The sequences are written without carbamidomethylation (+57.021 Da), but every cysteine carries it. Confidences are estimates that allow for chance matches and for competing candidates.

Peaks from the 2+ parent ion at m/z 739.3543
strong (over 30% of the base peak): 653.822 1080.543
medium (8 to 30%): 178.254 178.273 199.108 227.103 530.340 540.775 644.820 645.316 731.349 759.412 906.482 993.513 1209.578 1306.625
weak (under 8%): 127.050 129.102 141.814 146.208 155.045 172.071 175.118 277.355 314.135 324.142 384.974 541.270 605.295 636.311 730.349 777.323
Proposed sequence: GNPESSFNDKNLR
Match probability: 0.99
Competing matches: n/a
Modifications: none
Formula: C61H96N20O23
Monoisotopic mass: 1476.6957 Da
Backbone bonds with an ion: 8 of 12
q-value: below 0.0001
Protein: Cytochrome P450 2D26 (Cyp2d26, Q8CIM7)
Species: Mus musculus
Observed mass: 1476.694 Da
Residues the ladder does not order: G1-N2, N8-D9, K10-L12
Peak labels: 653.822 is y11++; 1080.543 is y9; 993.513 is y8; 227.103 is int PE; 1306.625 is y11; 906.482 is y7; 645.316 is y11-NH3++; 530.340 is y4; 540.775 is y9++; 1209.578 is y10; 759.412 is y6; 644.820 is y11-H2O++; 199.108 is int PE-CO; 314.135 is int PES; 172.071 is b2; 730.349 is prec-H2O++; 605.295 is y10++; 175.118 is y1; 155.045 is b2-NH3

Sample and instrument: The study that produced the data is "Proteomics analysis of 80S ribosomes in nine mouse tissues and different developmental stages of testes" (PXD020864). Sample origin: Mus musculus. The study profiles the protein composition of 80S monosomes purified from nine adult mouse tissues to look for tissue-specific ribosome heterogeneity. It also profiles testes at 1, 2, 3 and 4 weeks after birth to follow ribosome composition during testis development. The sample: material: liver; time: adult; extract: 80S ribosome (monosome) proteins. The protease here was trypsin. How were the spectra acquired? On Orbitrap Fusion Lumos, using HCD.